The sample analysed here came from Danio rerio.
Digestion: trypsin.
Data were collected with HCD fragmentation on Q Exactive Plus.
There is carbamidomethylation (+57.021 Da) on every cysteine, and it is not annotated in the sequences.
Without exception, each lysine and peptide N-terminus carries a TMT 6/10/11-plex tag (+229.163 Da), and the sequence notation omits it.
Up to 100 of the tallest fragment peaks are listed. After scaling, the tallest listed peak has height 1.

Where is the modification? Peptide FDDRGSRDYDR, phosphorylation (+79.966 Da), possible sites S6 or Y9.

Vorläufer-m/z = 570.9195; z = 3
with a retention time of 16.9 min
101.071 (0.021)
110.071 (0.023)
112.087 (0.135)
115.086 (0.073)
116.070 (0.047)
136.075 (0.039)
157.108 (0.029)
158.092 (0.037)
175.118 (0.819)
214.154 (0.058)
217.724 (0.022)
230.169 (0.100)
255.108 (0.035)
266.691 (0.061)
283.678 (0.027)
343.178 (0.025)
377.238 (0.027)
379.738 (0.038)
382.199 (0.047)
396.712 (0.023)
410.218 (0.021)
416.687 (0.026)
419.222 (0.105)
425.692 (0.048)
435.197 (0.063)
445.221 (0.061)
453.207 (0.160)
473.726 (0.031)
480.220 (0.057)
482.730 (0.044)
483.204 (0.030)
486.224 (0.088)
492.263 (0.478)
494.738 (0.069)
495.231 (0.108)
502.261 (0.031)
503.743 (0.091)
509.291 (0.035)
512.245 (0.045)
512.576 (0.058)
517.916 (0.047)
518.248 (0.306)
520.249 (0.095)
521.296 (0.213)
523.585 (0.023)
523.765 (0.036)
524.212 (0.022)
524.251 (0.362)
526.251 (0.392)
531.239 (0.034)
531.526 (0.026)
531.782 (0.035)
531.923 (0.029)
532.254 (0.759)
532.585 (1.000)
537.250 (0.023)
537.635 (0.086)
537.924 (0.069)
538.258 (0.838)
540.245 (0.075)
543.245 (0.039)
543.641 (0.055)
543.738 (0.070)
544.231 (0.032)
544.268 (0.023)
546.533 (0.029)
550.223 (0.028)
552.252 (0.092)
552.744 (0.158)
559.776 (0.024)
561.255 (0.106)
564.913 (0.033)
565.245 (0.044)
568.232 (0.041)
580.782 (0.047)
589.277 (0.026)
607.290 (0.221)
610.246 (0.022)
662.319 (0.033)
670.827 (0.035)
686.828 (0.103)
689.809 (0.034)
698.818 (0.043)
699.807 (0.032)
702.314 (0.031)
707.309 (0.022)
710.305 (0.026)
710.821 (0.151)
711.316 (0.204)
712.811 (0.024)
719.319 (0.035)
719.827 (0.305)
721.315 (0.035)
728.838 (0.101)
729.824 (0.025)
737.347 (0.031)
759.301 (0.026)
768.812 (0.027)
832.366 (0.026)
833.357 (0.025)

With the modification on S6 there is a fit to y3 at 453.207 and y4 at 568.232; with it on Y9 there is not. The site is S6: FDDRGS[Phospho]RDYDR.

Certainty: 99%
Identified fragments:
mz,ion
175.118,y1
453.207,y3
568.232,y4
610.246,y9 2+
377.238,b1
492.263,b2
607.290,b3
382.199,b4 2+
768.812,b10 2+
157.108,y1-H2O
158.092,y1-NH3
435.197,y3-H2O
550.223,y4-H2O
707.309,y5-NH3
425.692,y7-H3PO4 2+
503.743,y8-H3PO4 2+
561.255,y9-H3PO4 2+
589.277,b3-H2O
445.221,b6-H3PO4 2+
580.782,b8-H3PO4 2+
662.319,b9-H3PO4 2+
719.827,b10-H3PO4 2+
538.258,p-H3PO4 3+
564.913,p-H2O 3+
565.245,p-NH3 3+
112.087,immonium R-NH3
136.075,immonium Y
230.169,cleaved tag